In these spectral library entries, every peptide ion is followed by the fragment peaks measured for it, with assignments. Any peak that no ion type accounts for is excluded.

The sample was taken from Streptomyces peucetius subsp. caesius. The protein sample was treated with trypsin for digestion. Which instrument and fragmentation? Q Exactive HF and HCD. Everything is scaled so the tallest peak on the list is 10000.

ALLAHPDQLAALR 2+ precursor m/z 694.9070
101.072 = 735 immonium Q, 110.072 = 4619 immonium H, 157.134 = 1345 a2+, 158.093 = 693 y1-NH3+,
175.119 = 3196 y1+, 181.109 = 678 int(AH-CO), 185.129 = 2793 b2+, 209.103 = 1107 int(AH),
235.118 = 532 int(HP), 298.212 = 2179 b3+, 322.189 = 623 int(LAH), 341.147 = 403 int(PDQ),
369.250 = 350 b4+, 442.258 = 377 y8++, 478.314 = 2031 a5+, 501.778 = 782 y9-H2O++,
506.310 = 1138 b5+, 510.784 = 1213 y9++, 546.297 = 571 y10++, 602.847 = 499 y11++,
671.421 = 1920 y6+, 786.440 = 630 y7+, 883.500 = 10000 y8+, 1020.562 = 1864 y9+,
1091.589 = 1028 y10+
Assignment confidence: very high, 99%

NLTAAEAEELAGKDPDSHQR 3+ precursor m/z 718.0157
173.092 = 1320 int(TA), 175.120 = 2293 y1+, 200.139 = 10000 a2+, 201.087 = 1756 int(AE),
211.108 = 1352 b2-NH3+, 228.134 = 3834 b2+, 244.129 = 886 int(KD), 259.092 = 809 int(EE),
272.125 = 1044 int(AAE), 303.178 = 737 y2+, 311.172 = 1904 b3-H2O+, 329.181 = 747 b3+,
330.130 = 1160 int(EAE), 370.176 = 511 y6++, 440.238 = 592 y3+, 527.270 = 4168 y4+,
583.274 = 454 b6-NH3+, 739.349 = 9801 y6+, 776.872 = 1001 y14++, 777.372 = 1238 y14++ isotope,
841.391 = 1061 y15++, 854.376 = 2289 y7+, 876.909 = 1226 y16++, 912.429 = 1364 y17++,
912.937 = 2009 y17++ isotope, 954.441 = 596 y18-NH3++, 962.955 = 3825 y18++, 982.471 = 1079 y8+,
1024.485 = 616 b10-H2O+, 1039.486 = 3115 y9+, 1110.529 = 2816 y10+, 1223.609 = 1010 y11+,
1352.665 = 716 y12+
Assignment confidence: very high, 99%

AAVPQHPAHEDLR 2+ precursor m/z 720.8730
110.072 = 3699 immonium H, 115.087 = 1343 a2+, 143.082 = 1230 b2+, 175.119 = 1631 y1+,
197.128 = 578 int(VP), 198.124 = 493 int(PQ-CO), 226.119 = 3025 int(PQ), 235.119 = 888 int(HP),
242.150 = 614 b3+, 288.203 = 10000 y2+, 363.179 = 2316 int(PQH), 403.230 = 509 y3+,
419.213 = 843 y7++, 478.739 = 610 y8-H2O++, 487.749 = 1870 y8++, 550.226 = 688 int(PAHED),
576.323 = 595 a6+, 600.301 = 4497 y10++, 604.318 = 833 b6+, 740.366 = 995 y6+,
837.422 = 9907 y7+, 974.473 = 2214 y8+, 1102.539 = 486 y9+, 1153.528 = 1227 b11+,
1199.595 = 3853 y10+
Assignment confidence: very high, 99%